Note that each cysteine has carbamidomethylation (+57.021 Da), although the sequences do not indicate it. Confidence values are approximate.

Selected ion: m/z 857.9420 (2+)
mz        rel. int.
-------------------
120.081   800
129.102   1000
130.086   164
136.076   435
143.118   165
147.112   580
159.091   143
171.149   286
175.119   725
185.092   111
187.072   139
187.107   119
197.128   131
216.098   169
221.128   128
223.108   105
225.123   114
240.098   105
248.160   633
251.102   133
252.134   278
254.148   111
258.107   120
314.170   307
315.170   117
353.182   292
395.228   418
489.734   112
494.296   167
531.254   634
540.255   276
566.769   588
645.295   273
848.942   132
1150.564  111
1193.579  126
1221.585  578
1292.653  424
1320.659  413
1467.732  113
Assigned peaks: 147.112 [y1], 248.160 [y2], 395.228 [y3], 494.296 [y4], 645.295 [b6], 489.734 [b9(2+)], 540.255 [b10(2+)], 1221.585 [b12], 1320.659 [b13], 1467.732 [b14], 129.102 [y1-H2O], 130.086 [y1-NH3], 531.254 [b10-H2O(2+)], 566.769 [b11-H2O(2+)], 1292.653 [a13], 848.942 [parent-H2O(2+)], 120.081 [imm(F)], 136.076 [imm(Y)]
ID: RANSTDYGLTAAVFTK (99%)
Modified residues: none
Chemical formula: C75H119N21O25
Calculated monoisotopic mass: 1713.8686 Da
Cleavages seen: 7 of 15
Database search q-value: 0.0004
Protein: Retinaldehyde dehydrogenase 3 (ALDH1A3, P47895)
Observed mass: 1713.869 Da

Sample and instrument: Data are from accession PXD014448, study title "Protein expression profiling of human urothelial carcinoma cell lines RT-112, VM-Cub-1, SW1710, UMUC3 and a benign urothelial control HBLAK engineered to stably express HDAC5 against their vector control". Sample organism: Homo sapiens. Conditions of this sample: strain: VM-CUB-1; material: cultured cells; genotype: empty vector control; health: urothelial carcinoma; medium: DMEM GlutaMAX with 10% fetal calf serum. Proteins were proteolysed with trypsin. Acquired on Q Exactive with HCD.